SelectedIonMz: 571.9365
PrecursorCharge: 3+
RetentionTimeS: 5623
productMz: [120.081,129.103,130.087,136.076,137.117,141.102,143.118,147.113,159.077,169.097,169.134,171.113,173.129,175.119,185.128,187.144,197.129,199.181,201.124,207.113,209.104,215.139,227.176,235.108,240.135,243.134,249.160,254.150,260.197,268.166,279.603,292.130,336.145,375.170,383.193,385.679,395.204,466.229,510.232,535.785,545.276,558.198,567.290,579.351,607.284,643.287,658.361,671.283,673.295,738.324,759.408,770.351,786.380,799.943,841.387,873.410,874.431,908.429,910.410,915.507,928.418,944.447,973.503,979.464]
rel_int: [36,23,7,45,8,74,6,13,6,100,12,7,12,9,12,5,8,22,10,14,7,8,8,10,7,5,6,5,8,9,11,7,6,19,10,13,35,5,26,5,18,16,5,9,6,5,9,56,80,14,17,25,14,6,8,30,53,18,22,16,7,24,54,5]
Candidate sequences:
1. HSM[Oxidation]EGLVASLYDYGR: 99%
Molecular formula: C74H112N20O25S
Theoretical neutral mass: 1712.7828 Da
Precursor mass error: +2.8 ppm
Intensity explained: 38%
Bonds covered: 9 of 14
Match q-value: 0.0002
Residues the ladder does not order: H1-G5, Y13-G14
Fragment assignments:
673.295 y5
671.283 b6
136.076 imm(Y)
395.204 y3
873.410 y7
510.232 y4
770.351 b7
944.447 y8
910.410 b9-H2O
558.198 b5
786.380 y6
385.679 b7++
279.603 b5++
175.119 y1
841.387 b8
928.418 b9
336.145 b6++
607.284 b6-CH4SO
643.287 a6
Apparently also in the isolation window: YAGLSTC[Nethylmaleimide]FR, 2+, precursor 571.77. Ions: b2 235.108, b3 292.130, y5 738.324, y7 908.429, y8 979.464

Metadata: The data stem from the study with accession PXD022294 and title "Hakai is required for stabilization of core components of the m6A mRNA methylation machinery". The material is from Drosophila melanogaster. S2R+ cells depleted by dsRNA over 6 days, MG132 for 6 h before RIPA lysis; SILAC heavy/light lysates mixed 1:1, in-gel trypsin digestion, C18 StageTips; LC-MS/MS on Q Exactive Plus, MaxQuant quantification. Conditions of this sample: strain: S2R+; material: cells; silac mix: Hakai knockdown (heavy) vs lacZ control knockdown (light), forward. Protease: trypsin. These are HCD spectra acquired on Q Exactive Plus.